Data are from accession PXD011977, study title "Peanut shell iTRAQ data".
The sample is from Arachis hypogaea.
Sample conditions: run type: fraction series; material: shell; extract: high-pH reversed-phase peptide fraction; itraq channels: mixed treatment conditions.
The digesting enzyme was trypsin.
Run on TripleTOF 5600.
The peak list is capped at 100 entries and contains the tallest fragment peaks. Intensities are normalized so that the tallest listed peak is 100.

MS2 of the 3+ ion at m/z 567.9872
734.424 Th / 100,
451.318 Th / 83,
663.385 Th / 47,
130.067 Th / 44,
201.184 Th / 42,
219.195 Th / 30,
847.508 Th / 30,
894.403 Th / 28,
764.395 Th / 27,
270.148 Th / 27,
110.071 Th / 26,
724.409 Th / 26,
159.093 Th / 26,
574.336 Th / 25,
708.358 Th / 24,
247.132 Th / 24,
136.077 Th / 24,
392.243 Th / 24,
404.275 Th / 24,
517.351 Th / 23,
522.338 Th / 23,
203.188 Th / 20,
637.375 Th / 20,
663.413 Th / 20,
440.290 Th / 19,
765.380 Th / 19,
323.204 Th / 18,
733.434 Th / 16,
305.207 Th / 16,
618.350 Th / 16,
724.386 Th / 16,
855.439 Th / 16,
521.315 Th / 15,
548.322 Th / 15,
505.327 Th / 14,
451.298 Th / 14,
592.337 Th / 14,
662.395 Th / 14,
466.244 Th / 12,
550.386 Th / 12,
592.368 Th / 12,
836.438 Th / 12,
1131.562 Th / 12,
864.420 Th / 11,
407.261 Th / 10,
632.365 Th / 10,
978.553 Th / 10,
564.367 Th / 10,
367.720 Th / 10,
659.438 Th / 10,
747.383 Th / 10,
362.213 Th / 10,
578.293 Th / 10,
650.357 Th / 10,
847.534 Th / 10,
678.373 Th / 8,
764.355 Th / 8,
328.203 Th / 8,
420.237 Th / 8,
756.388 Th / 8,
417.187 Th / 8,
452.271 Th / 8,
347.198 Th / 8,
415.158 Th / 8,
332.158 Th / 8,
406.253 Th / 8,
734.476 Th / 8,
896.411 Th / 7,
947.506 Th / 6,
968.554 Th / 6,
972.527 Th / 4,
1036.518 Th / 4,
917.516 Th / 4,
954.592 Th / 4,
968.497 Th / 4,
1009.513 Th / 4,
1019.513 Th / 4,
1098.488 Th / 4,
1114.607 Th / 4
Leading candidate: [+304.2054]-SLSAALMSDAK[+304.2054], almost certain
Mods: an iTRAQ 8-plex tag on the N-terminus and an iTRAQ 8-plex tag on K11
Elemental formula: C59[13C]14H128N18[15N]2O23S
Precursor mass error: -11.4 ppm
Neutral mass: 1700.940 Da
Residues whose order the peaks leave open: D9-A10
Fragment annotation: 451.318 is y1, 637.375 is y3, 724.409 is y4, 855.439 is y5, 968.554 is y6, 392.243 is b1, 505.327 is b2, 592.368 is b3, 663.385 is b4, 734.424 is b5, 847.508 is b6, 978.553 is b7, 574.336 is b3-18, 564.367 is a3